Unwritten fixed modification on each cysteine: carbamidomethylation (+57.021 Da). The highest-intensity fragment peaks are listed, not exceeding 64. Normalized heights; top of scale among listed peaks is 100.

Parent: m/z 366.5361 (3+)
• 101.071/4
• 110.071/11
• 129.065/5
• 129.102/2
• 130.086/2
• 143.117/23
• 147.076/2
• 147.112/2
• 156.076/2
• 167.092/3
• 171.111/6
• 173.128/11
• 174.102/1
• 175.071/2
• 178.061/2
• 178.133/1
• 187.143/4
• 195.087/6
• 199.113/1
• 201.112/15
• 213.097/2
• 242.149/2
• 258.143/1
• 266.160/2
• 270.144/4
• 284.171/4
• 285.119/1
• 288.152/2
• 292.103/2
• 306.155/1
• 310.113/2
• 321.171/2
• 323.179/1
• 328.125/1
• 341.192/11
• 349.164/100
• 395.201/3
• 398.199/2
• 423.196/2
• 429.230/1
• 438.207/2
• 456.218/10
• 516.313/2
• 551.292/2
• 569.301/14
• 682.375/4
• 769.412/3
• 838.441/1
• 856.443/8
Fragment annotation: y1 +K (147.11), y2 +H (284.17), y3 +G (341.19), y4 +D (456.22), y5 +L (569.30), y7 +SL (769.41), y8 +S (856.44), b2 +AG (129.07), b3 +I (242.15), y1-H2O (129.10), y1-NH3 (130.09), y2-H2O (266.16), y3-H2O (323.18), y4-H2O (438.21), y5-H2O (551.29), y8-H2O (838.44), b5-H2O (398.20), a2 (101.07), GIS internal (258.14), ISS-H2O internal (270.14), ISS internal (288.15), DGH internal (310.11), LDGH internal (423.20), SLLD internal (429.23), imm(H) (110.07)
Best match: AGISSLLDGHK
Reliability: almost certain
Close rivals: nothing close
Modifications: none
Theoretical neutral mass: 1096.5877 Da
Precursor mass error: -1.1 ppm
Share of listed intensity explained: 33%
Bond coverage: 8 of 10
Measured neutral mass: 1096.586 Da
Order taken from the database: A1-G2, S5-L6

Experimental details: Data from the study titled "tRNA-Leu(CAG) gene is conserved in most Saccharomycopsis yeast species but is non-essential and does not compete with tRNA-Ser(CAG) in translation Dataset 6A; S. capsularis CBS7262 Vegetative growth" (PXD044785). Sample: Saccharomycopsis capsularis. Cells scraped from YPD agar; Preomics iST lysis, LysC/trypsin digestion, optional iST column fractionation; C18 nanoLC (60 min for fractions, 180 min for whole lysate) on Q Exactive, DDA top-12 HCD. Experimental condition: strain: CBS7262; material: cells; time: vegetative growth, 3 days; medium: YPD agar. The peptides come from proteins digested with trypsin. The experiment used Q Exactive as its mass spectrometer. Note that fragments of known charge are reported as if singly charged.